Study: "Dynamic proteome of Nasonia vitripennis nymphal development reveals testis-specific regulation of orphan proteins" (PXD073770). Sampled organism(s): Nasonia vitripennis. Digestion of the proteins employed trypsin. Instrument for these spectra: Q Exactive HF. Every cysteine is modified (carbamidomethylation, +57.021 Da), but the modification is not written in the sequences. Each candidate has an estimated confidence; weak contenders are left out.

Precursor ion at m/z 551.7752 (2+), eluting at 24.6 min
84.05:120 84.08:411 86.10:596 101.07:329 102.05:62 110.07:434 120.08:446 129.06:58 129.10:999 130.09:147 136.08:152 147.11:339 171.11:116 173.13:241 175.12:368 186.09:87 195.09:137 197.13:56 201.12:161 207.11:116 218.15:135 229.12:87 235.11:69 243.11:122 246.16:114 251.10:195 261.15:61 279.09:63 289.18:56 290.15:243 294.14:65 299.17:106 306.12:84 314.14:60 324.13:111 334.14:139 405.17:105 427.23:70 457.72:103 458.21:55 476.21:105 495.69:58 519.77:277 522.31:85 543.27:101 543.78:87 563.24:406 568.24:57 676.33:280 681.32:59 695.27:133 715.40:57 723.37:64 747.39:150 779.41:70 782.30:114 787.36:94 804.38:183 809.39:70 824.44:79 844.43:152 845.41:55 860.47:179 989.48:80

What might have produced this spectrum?
1. LGQQLSADDR [0.90]

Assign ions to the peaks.
imm(Q-NH3) at 84.05, imm(L/I) at 86.10, imm(Q) at 101.07, b2+ at 171.11, y1+ at 175.12, y2+ at 290.15, b3+ at 299.17, y3+ at 405.17, b4+ at 427.23, y8-H2O++ at 457.72, y8-NH3++ at 458.21, y4+ at 476.21, y5+ at 563.24, y6+ at 676.33, y7-NH3+ at 787.36, y7+ at 804.38

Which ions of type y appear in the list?
y1, y2, y3, y4, y5, y6 and y7.